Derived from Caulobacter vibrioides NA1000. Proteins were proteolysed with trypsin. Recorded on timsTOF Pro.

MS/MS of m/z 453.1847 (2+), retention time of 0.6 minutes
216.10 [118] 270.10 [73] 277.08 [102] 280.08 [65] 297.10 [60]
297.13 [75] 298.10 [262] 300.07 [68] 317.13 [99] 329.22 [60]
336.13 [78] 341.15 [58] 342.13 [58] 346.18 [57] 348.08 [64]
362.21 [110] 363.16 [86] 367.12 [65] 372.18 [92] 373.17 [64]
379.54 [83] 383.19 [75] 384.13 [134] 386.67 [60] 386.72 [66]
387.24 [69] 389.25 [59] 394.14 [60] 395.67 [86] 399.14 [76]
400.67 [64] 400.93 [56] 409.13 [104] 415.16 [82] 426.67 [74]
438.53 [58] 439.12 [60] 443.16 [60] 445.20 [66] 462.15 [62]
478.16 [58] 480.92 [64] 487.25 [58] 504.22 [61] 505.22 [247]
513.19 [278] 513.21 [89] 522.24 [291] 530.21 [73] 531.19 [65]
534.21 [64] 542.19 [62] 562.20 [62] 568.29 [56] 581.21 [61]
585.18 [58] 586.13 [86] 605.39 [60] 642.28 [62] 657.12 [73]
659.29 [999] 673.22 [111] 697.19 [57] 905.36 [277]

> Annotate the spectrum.
y3: 362.21
y4: 522.24
y5: 659.29
y6++: 395.67
b3: 384.13
y4-H2O: 504.22
y4-NH3: 505.22
y5-NH3: 642.28
y6-H2O++: 386.67
precursor: 905.36
internal HC[+57.0215]QS: 513.19

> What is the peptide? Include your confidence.
DMHC[+57.0215]QSK, 0.95

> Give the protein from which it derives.
tRNA pseudouridine synthase A (truA, B8GYF0), residues 159 to 165.

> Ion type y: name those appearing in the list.
y3, y4, y5 and y6.

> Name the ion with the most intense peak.
Peak at m/z 659.29, assigned y5: the last 5 residues (HCQSK), charge 1+.